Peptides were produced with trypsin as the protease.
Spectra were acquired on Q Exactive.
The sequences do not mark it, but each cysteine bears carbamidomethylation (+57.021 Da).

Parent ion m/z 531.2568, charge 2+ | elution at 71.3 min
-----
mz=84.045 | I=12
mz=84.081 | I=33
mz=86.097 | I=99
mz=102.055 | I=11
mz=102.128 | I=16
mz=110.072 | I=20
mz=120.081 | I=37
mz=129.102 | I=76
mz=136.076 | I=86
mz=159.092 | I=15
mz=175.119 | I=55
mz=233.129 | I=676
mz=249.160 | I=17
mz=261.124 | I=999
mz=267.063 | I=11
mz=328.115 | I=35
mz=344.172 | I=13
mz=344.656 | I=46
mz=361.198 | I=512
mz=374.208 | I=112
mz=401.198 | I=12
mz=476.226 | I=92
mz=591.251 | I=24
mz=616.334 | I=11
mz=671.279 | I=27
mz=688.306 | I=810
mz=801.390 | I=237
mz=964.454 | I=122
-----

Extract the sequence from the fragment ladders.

The precursor's neutral mass is 1060.499 Da, given m/z 531.2568 and charge 2+.

We read the y series from the C-terminus, starting from water plus a proton (19.018):
y1 175.119: +156.101 = R
y2 361.198: +186.079 = W
y3 476.226: +115.028 = D
y4 591.251: +115.025 = D
y5 688.306: +97.055 = P
y6 801.390: +113.084 = L/I
y7 964.454: +163.064 = Y
From the final y ion to the whole peptide (MH+): 97.05 = P

From a start of one proton (1.007), the b ions read from the N-terminal end:
b2 261.124: +260.117 = possibly L/I + M(+15.99), or P + Y (order not shown)
b3 374.208: +113.084 = L/I

The spectrum is assigned to PYIPDDWR, calculated mass 1060.498 Da. These steps cannot tell L from I.

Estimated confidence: very high, 99%
Annotated peaks: y1 175.12 | y2 361.20 | y3 476.23 | y4 591.25 | y5 688.31 | y5 2+ 344.66 | y6 801.39 | y6 2+ 401.20 | y7 964.45 | b2 261.12 | b3 374.21 | y2-NH3 344.17 | y5-NH3 671.28 | a2 233.13 | int(PDD) 328.12 | Imm-L/I 86.10 | Imm-Y 136.08 | Imm-W 159.09